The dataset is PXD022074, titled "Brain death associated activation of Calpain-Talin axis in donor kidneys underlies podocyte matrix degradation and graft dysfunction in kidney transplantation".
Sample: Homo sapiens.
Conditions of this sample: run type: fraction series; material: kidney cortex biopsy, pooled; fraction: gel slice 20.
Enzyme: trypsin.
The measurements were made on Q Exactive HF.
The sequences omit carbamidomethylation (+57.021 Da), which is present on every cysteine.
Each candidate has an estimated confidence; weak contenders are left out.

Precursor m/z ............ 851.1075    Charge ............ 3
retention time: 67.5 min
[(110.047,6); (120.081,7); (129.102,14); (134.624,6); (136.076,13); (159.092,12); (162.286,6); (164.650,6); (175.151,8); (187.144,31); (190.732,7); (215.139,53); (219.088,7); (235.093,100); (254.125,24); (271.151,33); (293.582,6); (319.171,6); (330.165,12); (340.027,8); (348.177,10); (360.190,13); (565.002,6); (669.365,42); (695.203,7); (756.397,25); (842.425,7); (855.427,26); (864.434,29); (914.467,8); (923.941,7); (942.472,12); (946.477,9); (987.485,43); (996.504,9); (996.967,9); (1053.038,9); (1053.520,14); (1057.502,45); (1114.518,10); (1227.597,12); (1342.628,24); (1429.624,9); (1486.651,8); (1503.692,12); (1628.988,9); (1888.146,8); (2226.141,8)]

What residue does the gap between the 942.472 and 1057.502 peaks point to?
The distance between the peaks is 115.030, which fits the residue mass of aspartate (D), 115.027.

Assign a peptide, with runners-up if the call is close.
NRPTSISWDGLDSGKLYTLVLTD
Confidence in the match: 99%

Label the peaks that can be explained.
- y2, 235.093
- internal TL, 215.139
- b9, 1057.502
- b18-H2O 2+, 987.485
- b6, 669.365
- b2, 271.151
- internal TL-CO, 187.144
- b16 2+, 864.434
- b16-H2O 2+, 855.427
- b7, 756.397
- b12, 1342.628
- b2-NH3, 254.125
- imm(Y), 136.076
- b8, 942.472
- imm(W), 159.092
- y3-H2O, 330.165
- b11, 1227.597
- y3, 348.177
- b10, 1114.518
- b18 2+, 996.504
- b19 2+, 1053.038

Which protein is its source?
Phosphatidylethanolamine-binding protein 1 (PEBP1, P30086), residues 48 to 70.

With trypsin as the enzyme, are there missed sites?
After K15; 1 in total.

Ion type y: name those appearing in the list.
y2 and y3.